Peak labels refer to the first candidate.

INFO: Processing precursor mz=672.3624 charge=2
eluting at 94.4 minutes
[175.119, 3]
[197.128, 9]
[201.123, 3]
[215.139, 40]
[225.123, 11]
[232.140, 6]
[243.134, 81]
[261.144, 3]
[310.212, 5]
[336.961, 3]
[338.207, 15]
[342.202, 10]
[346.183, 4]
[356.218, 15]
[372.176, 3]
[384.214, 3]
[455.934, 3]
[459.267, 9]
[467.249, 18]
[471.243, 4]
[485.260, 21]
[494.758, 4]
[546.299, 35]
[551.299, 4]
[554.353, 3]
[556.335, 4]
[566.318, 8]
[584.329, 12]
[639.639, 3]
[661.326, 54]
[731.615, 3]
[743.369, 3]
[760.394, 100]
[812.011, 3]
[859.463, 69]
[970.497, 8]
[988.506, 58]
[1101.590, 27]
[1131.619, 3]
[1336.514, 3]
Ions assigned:
m/z 175.119: y1
m/z 232.140: y2
m/z 346.183: y3
m/z 459.267: y4
m/z 546.299: y5
m/z 661.326: y6
m/z 760.394: y7
m/z 859.463: y8
m/z 988.506: y9
m/z 494.758: y9++
m/z 1101.590: y10
m/z 551.299: y10++
m/z 243.134: b2
m/z 356.218: b3
m/z 485.260: b4
m/z 584.329: b5
m/z 743.369: y7-NH3
m/z 970.497: y9-H2O
m/z 225.123: b2-H2O
m/z 338.207: b3-H2O
m/z 467.249: b4-H2O
m/z 566.318: b5-H2O
m/z 215.139: a2
m/z 556.335: a5
m/z 201.123: SL internal
m/z 342.202: LEV internal
Putative IDs:
* ELLEVVDSLNGR (prob. 99%)
Mods: none | Monoisotopic mass: 1342.7092 Da | Explained intensity: 92% | Observed mass: 1342.710 Da

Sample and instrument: Sampled organism(s): Chlamydomonas reinhardtii. Recorded for this sample: material: soluble secretome of mating gametes; extract: SDS-PAGE gel slice, tryptic digest. Peptides were produced with trypsin as the protease. Analysis was carried out on Orbitrap Fusion.